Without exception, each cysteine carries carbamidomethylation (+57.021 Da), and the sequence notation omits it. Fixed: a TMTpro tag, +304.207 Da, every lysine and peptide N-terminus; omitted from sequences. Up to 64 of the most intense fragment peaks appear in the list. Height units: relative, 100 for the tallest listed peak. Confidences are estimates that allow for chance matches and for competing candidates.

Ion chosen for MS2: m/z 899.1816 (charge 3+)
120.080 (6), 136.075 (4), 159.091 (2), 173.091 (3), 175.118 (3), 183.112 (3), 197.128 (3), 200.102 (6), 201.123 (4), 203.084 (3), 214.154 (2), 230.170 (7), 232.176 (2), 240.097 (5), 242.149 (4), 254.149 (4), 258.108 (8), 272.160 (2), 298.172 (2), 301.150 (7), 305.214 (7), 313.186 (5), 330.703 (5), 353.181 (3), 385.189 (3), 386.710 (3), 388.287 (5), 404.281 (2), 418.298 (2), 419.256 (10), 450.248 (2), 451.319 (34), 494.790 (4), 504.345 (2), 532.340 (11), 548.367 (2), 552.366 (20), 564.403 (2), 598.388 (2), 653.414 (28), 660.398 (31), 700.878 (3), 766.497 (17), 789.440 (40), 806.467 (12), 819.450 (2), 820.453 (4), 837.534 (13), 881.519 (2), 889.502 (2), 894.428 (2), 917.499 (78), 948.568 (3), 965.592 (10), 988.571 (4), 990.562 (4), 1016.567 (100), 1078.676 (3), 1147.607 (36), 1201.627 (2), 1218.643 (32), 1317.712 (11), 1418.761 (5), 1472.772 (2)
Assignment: NLQEQVMAVTAQIQALTTK (0.99)
Mods: only the fixed ones
Explained intensity: 86%
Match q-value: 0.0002
Source protein: Neuroguidin (Ngdn, Q9DB96)
Residues: 20-38
Species: Mus musculus
Neutral mass: 2694.523 Da
Order not shown by the fragments: A11-Q12
Interpreted peaks:
173.091	internal TA
183.112	internal VT-H2O
200.102	internal AQ
201.123	internal VT
203.084	internal MA
214.154	internal LQ-CO
240.097	internal QE-H2O
242.149	internal LQ
254.149	internal AVT-H2O
258.108	internal QE
272.160	internal AVT
301.150	internal TAQ
305.214	intact tag
313.186	internal AQI
419.256	b1
451.319	y1
504.345	a2
532.340	b2
552.366	y2
653.414	y3
660.398	b3
766.497	y4
789.440	b4
837.534	y5
889.502	a5
917.499	b5
948.568	y6-NH3
965.592	y6
988.571	a6
1016.567	b6
1078.676	y7
1147.607	b7
1201.627	b8-NH3
1218.643	b8
1317.712	b9
1418.761	b10
1472.772	b11-NH3

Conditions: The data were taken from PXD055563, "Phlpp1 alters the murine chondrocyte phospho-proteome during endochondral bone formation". This sample is of Mus musculus origin. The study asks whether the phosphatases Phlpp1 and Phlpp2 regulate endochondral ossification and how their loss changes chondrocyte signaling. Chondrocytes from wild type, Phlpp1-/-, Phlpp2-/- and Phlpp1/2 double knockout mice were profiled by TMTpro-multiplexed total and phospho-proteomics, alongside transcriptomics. Conditions of this sample: material: chondrocytes; extract: total protein (unenriched); fraction: 02. Proteins were digested with trypsin. Recorded on Orbitrap Fusion Lumos.